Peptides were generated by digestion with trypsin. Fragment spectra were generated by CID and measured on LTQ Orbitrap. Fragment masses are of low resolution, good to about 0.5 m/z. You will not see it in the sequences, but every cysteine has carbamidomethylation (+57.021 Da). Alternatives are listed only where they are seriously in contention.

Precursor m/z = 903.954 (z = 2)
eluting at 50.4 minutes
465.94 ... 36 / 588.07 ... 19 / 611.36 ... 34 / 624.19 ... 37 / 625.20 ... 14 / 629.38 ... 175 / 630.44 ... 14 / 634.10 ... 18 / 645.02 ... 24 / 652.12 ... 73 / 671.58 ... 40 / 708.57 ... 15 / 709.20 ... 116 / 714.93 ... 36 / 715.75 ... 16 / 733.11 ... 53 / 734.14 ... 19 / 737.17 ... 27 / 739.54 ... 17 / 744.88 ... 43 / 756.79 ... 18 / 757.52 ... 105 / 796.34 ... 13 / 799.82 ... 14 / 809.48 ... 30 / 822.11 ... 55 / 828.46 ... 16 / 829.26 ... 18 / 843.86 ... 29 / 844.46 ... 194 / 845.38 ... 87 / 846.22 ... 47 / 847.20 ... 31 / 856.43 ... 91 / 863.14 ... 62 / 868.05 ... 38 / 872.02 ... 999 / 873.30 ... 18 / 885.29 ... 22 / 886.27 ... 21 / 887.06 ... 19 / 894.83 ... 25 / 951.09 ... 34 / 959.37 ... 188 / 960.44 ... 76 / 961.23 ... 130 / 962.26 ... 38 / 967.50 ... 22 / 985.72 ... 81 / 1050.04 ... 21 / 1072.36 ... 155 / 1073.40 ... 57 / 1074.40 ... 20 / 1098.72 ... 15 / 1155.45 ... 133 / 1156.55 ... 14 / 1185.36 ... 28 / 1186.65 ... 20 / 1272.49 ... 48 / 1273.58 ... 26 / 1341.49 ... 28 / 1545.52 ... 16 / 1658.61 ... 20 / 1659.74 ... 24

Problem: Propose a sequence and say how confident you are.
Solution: (ac)-M(ox)EFWGLEVKPGQTVK
Certainty: very likely

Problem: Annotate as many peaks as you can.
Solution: 629.38 [y6] | 1155.45 [y11] | 709.20 [b5] | 757.52 [y7] | 856.43 [y8] | 985.72 [y9] | 652.12 [b4] | 744.88 [y13²⁺] | 671.58 [y12²⁺] | 624.19 [a4] | 465.94 [b3] | 611.36 [y6-H2O] | 809.48 [y14²⁺] | 1341.49 [y12] | 894.83 [p-H2O²⁺] | 967.50 [y9-H2O] | 630.44 [y6+i] | 1156.55 [y11+i]

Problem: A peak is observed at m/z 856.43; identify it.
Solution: The identity of the m/z 856.43 peak is y8: the last 8 residues (VKPGQTVK), charge 1+.

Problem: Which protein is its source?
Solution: Os05g0597100 protein (Os05g0597100, Q0DFD6), residues 1 to 15 (not unique: other genes encoding it, 2).

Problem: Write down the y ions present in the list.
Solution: y6, y7, y8, y9, y11, y12, y13 and y14.